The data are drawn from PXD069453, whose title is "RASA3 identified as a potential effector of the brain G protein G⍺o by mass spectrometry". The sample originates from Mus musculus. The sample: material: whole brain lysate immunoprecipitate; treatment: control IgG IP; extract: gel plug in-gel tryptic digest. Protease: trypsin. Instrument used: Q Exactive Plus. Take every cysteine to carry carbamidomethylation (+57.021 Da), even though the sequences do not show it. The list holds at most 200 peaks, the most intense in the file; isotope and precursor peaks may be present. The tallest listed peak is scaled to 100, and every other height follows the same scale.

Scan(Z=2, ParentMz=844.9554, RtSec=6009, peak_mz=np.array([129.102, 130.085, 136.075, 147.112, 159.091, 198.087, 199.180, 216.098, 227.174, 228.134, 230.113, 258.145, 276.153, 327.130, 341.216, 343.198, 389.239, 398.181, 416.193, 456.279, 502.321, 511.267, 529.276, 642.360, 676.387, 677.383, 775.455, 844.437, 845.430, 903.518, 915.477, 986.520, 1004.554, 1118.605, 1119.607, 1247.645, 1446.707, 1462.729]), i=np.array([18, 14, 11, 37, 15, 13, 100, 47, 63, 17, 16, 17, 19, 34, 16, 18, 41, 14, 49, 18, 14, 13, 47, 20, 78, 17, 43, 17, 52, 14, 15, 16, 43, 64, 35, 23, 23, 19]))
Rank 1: ILNTENTQVSSIIEK (0.99)
Chemical formula: C72H125N19O27
Monoisotopic mass: 1687.8992 Da
Bond coverage: 12 of 14
Protein: Glutamate receptor ionotropic, kainate 2 (Grik2, P39087)
Location: 281-295
Species: Mus musculus
Stretches of unproven order: none
What each peak is:
129.102	y1-H2O+
130.085	y1-NH3+
147.112	y1+
198.087	int NT-H2O
199.180	a2+
216.098	int NT
227.174	b2+
228.134	int LN
230.113	int TQ
258.145	y2-H2O+
276.153	y2+
341.216	b3+
389.239	y3+
502.321	y4+
676.387	y6+
775.455	y7+
903.518	y8+
1004.554	y9+
1118.605	y10+
1119.607	y10+ 13C
1247.645	y11+
1462.729	y13+